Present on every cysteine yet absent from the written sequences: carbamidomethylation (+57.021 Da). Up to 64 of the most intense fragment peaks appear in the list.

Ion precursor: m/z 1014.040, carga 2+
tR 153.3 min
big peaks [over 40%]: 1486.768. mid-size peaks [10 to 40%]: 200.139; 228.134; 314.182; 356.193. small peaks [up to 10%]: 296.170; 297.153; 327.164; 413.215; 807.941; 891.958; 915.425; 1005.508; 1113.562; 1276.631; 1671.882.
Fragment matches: 200.139 is a2, 228.134 is b2, 314.182 is internal QGK, 356.193 is b3, 413.215 is b4, 807.941 is y14++, 891.958 is y16-NH3++, 915.425 is y8, 1113.562 is y10, 1276.631 is y11, 1486.768 is y13, 1671.882 is y15
Top candidate: NLQGKPLYVVTYGSFANR
Estimated confidence: good
Elemental formula: C93H143N25O26
Calculated monoisotopic mass: 2026.0636 Da
Share of listed intensity explained: 90%
Organism: Pseudomonas putida
Precursor neutral mass: 2026.065 Da
Order taken from the database: N1-L2, P6-L7, T11-R18

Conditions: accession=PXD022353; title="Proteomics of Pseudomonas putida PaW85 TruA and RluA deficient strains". Source organism: Pseudomonas putida KT2440. Recorded for this sample: strain: PaW85 (KT2440 isogenic); material: whole cells; genotype: rluA deletion; medium: M9 glucose + casamino acids; time: mid-log phase. The digestion used trypsin. The mass spectrometer was LTQ Orbitrap XL.